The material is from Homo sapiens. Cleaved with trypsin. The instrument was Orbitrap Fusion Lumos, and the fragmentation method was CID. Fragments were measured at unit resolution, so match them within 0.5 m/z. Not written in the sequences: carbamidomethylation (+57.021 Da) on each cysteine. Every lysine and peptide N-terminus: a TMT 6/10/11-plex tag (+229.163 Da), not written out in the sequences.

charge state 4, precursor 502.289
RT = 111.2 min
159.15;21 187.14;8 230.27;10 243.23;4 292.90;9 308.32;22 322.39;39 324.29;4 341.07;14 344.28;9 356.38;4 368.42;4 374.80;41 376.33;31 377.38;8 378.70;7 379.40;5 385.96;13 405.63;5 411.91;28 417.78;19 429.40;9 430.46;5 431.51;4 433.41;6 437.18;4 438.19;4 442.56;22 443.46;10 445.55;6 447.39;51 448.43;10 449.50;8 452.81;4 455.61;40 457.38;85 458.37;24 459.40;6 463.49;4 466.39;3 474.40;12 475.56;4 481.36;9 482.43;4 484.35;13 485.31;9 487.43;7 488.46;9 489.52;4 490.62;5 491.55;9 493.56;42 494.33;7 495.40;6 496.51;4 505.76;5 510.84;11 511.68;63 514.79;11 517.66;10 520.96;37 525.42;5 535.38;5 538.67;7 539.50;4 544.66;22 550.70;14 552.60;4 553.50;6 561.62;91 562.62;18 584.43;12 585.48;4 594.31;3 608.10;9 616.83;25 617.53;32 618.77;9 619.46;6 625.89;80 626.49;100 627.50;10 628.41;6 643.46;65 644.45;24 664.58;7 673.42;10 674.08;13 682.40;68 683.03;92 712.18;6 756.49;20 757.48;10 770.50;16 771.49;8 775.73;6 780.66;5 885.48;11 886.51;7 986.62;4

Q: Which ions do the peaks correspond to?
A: 376.33 is y1 +K, 447.39 is y2 +A, 584.43 is y3 +H, 292.90 is y3 2+, 770.50 is y4 +W, 385.96 is y4 2+, 442.56 is y5 2+ +I, 510.84 is y6 2+ +H, 561.62 is y7 2+ +T, 374.80 is y7 3+, 625.89 is y8 2+ +E, 682.40 is y9 2+ +L, 455.61 is y9 3+, 775.73 is y10 2+ +W, 517.66 is y10 3+, 344.28 is b1 +N, 457.38 is b2 +I, 643.46 is b3 +W, 756.49 is b4 +L, 885.48 is b5 +E, 986.62 is b6 +T, 780.66 is b10 2+, 520.96 is b10 3+, 429.40 is a2 or y2-H2O, 159.15 is Imm-W, 377.38 is y1 isotope, 448.43 is y2 isotope, 458.37 is b2 isotope, 585.48 is y3 isotope, 644.45 is b3 isotope, 757.48 is b4 isotope, 771.49 is y4 isotope, 886.51 is b5 isotope

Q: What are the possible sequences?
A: NIWLETHIWHAK
Estimated probability: 0.99

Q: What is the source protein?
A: Ribonucleases P/MRP protein subunit POP1 (POP1, Q99575), residues 199 to 210.

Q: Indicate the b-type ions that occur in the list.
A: b1, b2, b3, b4, b5, b6 and b10.